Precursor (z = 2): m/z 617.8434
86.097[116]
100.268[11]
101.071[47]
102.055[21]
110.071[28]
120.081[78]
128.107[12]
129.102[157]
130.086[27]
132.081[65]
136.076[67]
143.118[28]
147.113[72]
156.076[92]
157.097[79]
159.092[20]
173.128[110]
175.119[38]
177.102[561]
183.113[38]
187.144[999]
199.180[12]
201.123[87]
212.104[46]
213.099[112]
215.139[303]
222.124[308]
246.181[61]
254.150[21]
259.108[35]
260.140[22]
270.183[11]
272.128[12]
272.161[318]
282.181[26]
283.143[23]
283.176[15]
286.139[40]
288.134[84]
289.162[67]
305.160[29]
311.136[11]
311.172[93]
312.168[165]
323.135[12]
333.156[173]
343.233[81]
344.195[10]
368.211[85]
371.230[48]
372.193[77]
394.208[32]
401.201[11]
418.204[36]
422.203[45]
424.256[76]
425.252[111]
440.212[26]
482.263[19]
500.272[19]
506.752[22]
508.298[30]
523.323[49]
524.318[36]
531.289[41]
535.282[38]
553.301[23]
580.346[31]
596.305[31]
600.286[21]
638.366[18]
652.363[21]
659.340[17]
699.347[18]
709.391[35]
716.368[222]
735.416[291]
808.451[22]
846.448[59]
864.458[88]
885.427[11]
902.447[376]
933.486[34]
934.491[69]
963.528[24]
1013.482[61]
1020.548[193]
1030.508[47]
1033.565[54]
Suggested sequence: TLGVEPNVIVGH
Probability correct: 99%
Mods: none; Theoretical neutral mass: 1233.6717 Da; Precursor error: +0.4 ppm; Intensity explained: 52%; Backbone bonds with an ion: 10 of 11; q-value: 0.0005; From protein: Fatty acid synthase (PSYICH_LOCUS15116, A0A9P0DBQ1); Protein positions: 583-594; Organism: Psylliodes chrysocephalus; Measured neutral mass: 1233.672 Da; Peptide ends: one end was not made by the enzyme; Order not shown by the fragments: T1-L2
Identified fragments:
ion	m/z
y1+	156.08
y2+	213.10
y3+	312.17
y4+	425.25
y5+	524.32
y6+	638.37
y7+	735.42
y7++	368.21
y8+	864.46
y9+	963.53
y9++	482.26
y10+	1020.55
b2+	215.14
b3+	272.16
b4+	371.23
b5+	500.27
y6-NH3++	311.17
y8-H2O+	846.45
b3-H2O+	254.15
a2+	187.14
a4+	343.23
internal-GV-CO	129.10
internal-GV	157.10
internal-PN	212.10
internal-LGV	270.18
internal-GVE	286.14
internal-PNVI	424.26
internal-VEPN	440.21
internal-PNVIV	523.32
internal-PNVIVG	580.35
Imm-L/I	86.10
Imm-E	102.06
Imm-H	110.07

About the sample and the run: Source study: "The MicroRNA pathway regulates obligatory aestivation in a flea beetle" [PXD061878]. The sample was sourced from Psylliodes chrysocephalus. Recorded for this sample: material: whole body, adult females (pool of 4). The sample was digested using trypsin. Note that the data were acquired on Q Exactive with HCD fragmentation.